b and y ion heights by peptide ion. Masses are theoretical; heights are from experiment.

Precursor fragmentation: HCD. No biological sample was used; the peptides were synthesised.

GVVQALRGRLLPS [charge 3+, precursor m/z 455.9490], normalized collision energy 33
157.097 (80)[b2+] 203.103 (100)[y2+] 391.238 (20)[b8++] 469.288 (30)[b9++] 491.811 (110)[y9++] 525.830 (20)[b10++]
555.841 (350)[y10++] 582.372 (40)[b11++] 605.375 (1000)[y11++] 642.393 (10)[y6+]

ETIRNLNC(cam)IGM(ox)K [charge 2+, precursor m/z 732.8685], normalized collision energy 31
147.113 (625)[y1+] 294.148 (375)[y2+] 351.170 (1000)[y3+] 464.254 (250)[y4+] 500.283 (250)[b4+] 501.245 (375)[b8++]
614.326 (125)[b5+] 617.823 (125)[y10++] 624.284 (125)[y5+] 668.347 (375)[y11++] 727.410 (250)[b6+] 738.327 (125)[y6+]
841.453 (625)[b7+] 1001.483 (750)[b8+] 1114.567 (875)[b9+] 1171.589 (875)[b10+] 1318.624 (250)[b11+]

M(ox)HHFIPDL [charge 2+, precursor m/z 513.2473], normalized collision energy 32
132.102 (140)[y1+] 247.129 (180)[y2+] 285.102 (190)[b2+] 341.660 (60)[b5++] 344.182 (1000)[y3+] 422.160 (400)[b3+]
447.700 (40)[b7++] 569.229 (830)[b4+] 682.313 (760)[b5+] 894.393 (100)[b7+]

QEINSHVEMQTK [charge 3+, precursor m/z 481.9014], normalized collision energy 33
147.113 (340)[y1+] 248.160 (420)[y2+] 258.108 (70)[b2+] 371.193 (20)[b3+] 376.219 (100)[y3+] 436.718 (680)[y7++]
469.222 (20)[b8++] 480.234 (520)[y8++] 485.235 (30)[b4+] 507.260 (380)[y4+] 534.743 (60)[b9++] 537.256 (1000)[y9++]
593.798 (430)[y10++] 636.302 (830)[y5+] 649.296 (100)[b11++] 658.319 (40)[y11++] 735.371 (820)[y6+] 872.429 (170)[y7+]
959.461 (110)[y8+] 1073.504 (30)[y9+]

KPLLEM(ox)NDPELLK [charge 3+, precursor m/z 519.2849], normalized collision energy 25
147.113 (90)[y1+] 226.155 (70)[b2+] 260.197 (70)[y2+] 291.186 (20)[b5++] 300.192 (160)[y5++] 339.239 (100)[b3+]
357.705 (20)[y6++] 364.704 (80)[b6++] 373.281 (50)[y3+] 421.726 (70)[b7++] 452.323 (180)[b4+] 479.239 (400)[b8++]
488.244 (70)[y8++] 502.324 (40)[y4+] 552.766 (20)[y9++] 581.366 (210)[b5+] 592.287 (20)[b10++] 599.376 (1000)[y5+]
609.308 (20)[y10++] 648.829 (30)[b11++] 665.850 (20)[y11++] 705.371 (10)[b12++] 714.403 (100)[y6+] 728.401 (90)[b6+]
828.446 (140)[y7+] 842.444 (40)[b7+] 957.471 (60)[b8+]

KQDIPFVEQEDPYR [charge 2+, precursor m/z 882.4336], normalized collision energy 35
175.119 (130)[y1+] 257.161 (80)[b2+] 372.188 (190)[b3+] 435.235 (1000)[y3+] 485.272 (130)[b4+] 550.262 (40)[y4+]
640.301 (20)[y10++] 679.305 (20)[y5+] 807.363 (80)[y6+] 828.461 (10)[b7+] 936.406 (70)[y7+] 1035.474 (50)[y8+]
1182.543 (60)[y9+] 1279.595 (620)[y10+] 1329.632 (10)[b11+] 1392.679 (40)[y11+] 1507.706 (30)[y12+]

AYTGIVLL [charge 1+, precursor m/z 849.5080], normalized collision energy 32
132.102 (10)[y1+] 235.108 (340)[b2+] 245.186 (150)[y2+] 336.155 (240)[b3+] 344.254 (50)[y3+] 393.177 (830)[b4+]
506.261 (1000)[b5+] 605.329 (430)[b6+] 718.413 (80)[b7+]

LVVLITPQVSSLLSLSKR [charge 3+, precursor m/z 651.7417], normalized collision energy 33
175.119 (50)[y1+] 213.160 (530)[b2+] 312.228 (190)[b3+] 390.246 (40)[y3+] 425.312 (40)[b4+] 495.801 (10)[y9++]
503.330 (20)[y4+] 590.362 (80)[y5+] 609.364 (40)[y11++] 657.891 (1000)[y12++] 703.446 (80)[y6+] 708.414 (510)[y13++]
764.956 (150)[y14++] 816.530 (40)[y7+] 821.499 (120)[y15++] 871.033 (130)[y16++] 903.562 (80)[y8+] 990.594 (240)[y9+]
1089.663 (140)[y10+] 1217.721 (40)[y11+] 1314.774 (330)[y12+] 1415.822 (70)[y13+] 1528.906 (20)[y14+]

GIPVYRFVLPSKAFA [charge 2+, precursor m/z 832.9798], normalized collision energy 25
436.255 (10)[y4+] 620.340 (90)[y6+] 679.403 (10)[b12++] 714.922 (150)[b13++] 733.424 (20)[y7+] 747.927 (190)[y13++]
788.456 (90)[b14++] 833.467 (1000)[b7+] 932.535 (40)[b8+] 1045.619 (140)[b9+] 1494.847 (10)[y13+]

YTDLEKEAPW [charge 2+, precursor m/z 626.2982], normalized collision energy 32
205.097 (120)[y1+] 265.118 (350)[b2+] 302.150 (1000)[y2+] 373.187 (110)[y3+] 380.145 (220)[b3+] 622.272 (90)[b5+]
630.325 (160)[y5+] 759.367 (220)[y6+] 879.409 (110)[b7+] 950.447 (320)[b8+] 987.478 (200)[y8+]

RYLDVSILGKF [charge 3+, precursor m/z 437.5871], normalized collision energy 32
166.086 (330)[y1+] 232.647 (30)[y4++] 289.189 (20)[y5++] 294.181 (140)[y2+] 320.172 (30)[b2+] 351.203 (330)[y3+]
433.256 (60)[b3+] 464.287 (330)[y4+] 548.283 (1000)[b4+] 577.371 (90)[y5+] 647.351 (250)[b5+] 664.403 (70)[y6+]
734.383 (320)[b6+] 847.467 (100)[b7+]

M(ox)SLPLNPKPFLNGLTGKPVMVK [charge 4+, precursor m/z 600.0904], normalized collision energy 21
235.075 (200)[b2+] 348.159 (200)[b3+] 684.068 (1000)[y19+++] 721.762 (300)[y20+++] 750.773 (100)[y21+++] 750.934 (200)[y14++]